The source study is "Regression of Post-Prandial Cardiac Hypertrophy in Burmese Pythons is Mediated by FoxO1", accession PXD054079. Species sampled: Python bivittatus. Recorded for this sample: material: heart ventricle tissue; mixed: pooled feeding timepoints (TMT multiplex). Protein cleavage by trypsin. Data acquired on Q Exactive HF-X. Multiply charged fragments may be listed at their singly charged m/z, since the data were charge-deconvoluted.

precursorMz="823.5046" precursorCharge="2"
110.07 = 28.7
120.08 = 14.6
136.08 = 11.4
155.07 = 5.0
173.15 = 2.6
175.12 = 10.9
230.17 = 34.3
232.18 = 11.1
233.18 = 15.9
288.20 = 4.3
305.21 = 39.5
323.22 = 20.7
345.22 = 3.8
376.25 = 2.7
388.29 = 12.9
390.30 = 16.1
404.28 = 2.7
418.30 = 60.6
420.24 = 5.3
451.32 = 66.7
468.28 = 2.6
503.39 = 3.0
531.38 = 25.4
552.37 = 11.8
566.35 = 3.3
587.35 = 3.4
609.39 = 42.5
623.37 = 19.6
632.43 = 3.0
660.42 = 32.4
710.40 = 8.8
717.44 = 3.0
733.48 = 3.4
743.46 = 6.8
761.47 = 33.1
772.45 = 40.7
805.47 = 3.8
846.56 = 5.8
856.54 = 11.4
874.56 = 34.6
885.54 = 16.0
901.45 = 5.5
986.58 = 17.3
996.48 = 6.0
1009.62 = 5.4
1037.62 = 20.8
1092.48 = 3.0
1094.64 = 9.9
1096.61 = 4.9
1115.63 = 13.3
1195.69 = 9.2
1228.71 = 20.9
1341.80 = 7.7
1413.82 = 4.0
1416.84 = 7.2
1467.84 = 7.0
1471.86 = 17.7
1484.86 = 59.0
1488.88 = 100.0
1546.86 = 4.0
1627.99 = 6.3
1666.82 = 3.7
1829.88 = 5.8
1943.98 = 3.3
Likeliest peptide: [TMTpro]-LLETLYGTK[TMTpro]
Reliability: secure, 99%
Modifications: a TMTpro tag on the N-terminus and a TMTpro tag on K9 | Chemical formula: C64[13C]14H130N12[15N]4O21 | Calculated monoisotopic mass: 1644.9948 Da | Mass error: -0.1 ppm | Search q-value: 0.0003 | Protein: endothelin-converting enzyme 1 (LOC103067577, A0A9F2WK82) | Protein's organism: Python bivittatus | Precursor neutral mass: 1644.995 Da | Order not shown by the fragments: none
Peaks accounted for: imm(Y) at 136.08; cleaved tag at 305.21; a1 at 390.30; b1 at 418.30; y1 at 451.32; a2 at 503.39; b2 at 531.38; y2 at 552.37; y3 at 609.39; a3 at 632.43; b3 at 660.42; a4 at 733.48; b4-H2O at 743.46; b4 at 761.47; y4 at 772.45; a5 at 846.56; b5-H2O at 856.54; b5 at 874.56; y5 at 885.54; y6 at 986.58; a6 at 1009.62; b6 at 1037.62; b7 at 1094.64; y7 at 1115.63; b8 at 1195.69; y8 at 1228.71